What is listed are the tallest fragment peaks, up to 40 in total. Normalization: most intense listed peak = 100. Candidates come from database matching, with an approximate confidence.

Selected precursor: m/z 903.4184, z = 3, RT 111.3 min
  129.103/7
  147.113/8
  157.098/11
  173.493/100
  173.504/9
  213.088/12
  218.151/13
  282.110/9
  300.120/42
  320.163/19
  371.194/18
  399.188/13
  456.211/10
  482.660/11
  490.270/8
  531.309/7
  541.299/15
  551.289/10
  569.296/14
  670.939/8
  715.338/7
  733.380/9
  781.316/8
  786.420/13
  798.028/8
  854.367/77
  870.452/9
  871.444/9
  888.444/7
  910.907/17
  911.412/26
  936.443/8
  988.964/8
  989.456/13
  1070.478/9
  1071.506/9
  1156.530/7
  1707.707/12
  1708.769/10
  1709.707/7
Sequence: SPDVGLYGVIPEC[Carboxymethyl]GETYHSDLAEAK
Probability correct: 0.90
Modified residues: carboxymethylation on C13; Molecular formula: C118H178N28O43S; Calculated monoisotopic mass: 2707.2323 Da; Precursor error: +0.4 ppm; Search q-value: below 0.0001; Taxon: Homo sapiens; Measured neutral mass: 2707.233 Da; Order not fixed by the main ion series: S1-D3, G8-V9, P11-H18, S19-D20, L21-E23
Peaks accounted for:
ion	m/z
y1+	147.113
y2+	218.151
y5+	531.309
y7+	733.380
y15+	1707.707
y15++	854.367
y16++	910.907
y18++	988.964
y19++	1070.478
b3+	300.120
b4+	399.188
b5+	456.211
b6+	569.296
b9+	888.444
y1-H2O+	129.103
b3-H2O+	282.110
b6-H2O+	551.289
a2+	157.098
a4+	371.194
a6+	541.299
internal-PD	213.088
internal-YGV	320.163
y16++ isotope	911.412

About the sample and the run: The material is from Homo sapiens. Sample details: material: immortalized podocytes, streptavidin pulldown; treatment: BioID bait Cdc42; genotype: wild type. Cleavage enzyme: trypsin. Mass spectrometer: Orbitrap Fusion.